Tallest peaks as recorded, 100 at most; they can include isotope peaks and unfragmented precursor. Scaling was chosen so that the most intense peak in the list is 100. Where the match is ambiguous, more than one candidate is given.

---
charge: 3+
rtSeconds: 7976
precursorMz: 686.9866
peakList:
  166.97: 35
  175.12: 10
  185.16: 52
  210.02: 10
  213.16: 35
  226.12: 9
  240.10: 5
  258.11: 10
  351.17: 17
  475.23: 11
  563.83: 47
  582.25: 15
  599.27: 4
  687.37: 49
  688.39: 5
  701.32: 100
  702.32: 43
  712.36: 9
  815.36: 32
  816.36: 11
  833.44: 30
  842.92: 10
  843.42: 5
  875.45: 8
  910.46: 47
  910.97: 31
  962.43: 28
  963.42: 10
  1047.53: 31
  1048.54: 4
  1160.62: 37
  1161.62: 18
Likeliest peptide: QGLQDGLQEQFNPENGER (prob. 90%)
Molecular formula: C85H131N27O33
Monoisotopic mass: 2057.9403 Da
Precursor mass error: -1.1 ppm
Explained intensity: 36%
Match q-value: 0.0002
Observed mass: 2057.938 Da
Residues whose order the peaks leave open: Q1-G6, Q8-Q10, P13-E14, N15-E17
Peaks accounted for: y1 (175.12) | y6++ (351.17) | y4 (475.23) | b6-NH3 (582.25) | b6 (599.27) | y6 (701.32) | y6 isotope (702.32) | b7 (712.36) | y7 (815.36) | y8 (962.43) | y8 isotope (963.42)

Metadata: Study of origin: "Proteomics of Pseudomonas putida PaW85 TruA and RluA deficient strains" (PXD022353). This one is from Pseudomonas putida KT2440. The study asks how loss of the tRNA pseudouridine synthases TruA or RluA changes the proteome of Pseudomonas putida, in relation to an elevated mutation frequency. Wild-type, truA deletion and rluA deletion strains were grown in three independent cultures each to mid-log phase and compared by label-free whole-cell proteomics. Sample conditions: strain: PaW85 (KT2440 isogenic); material: whole cells; genotype: wild type; medium: M9 glucose + casamino acids; time: mid-log phase. Protein cleavage by trypsin. The data come from LTQ Orbitrap XL.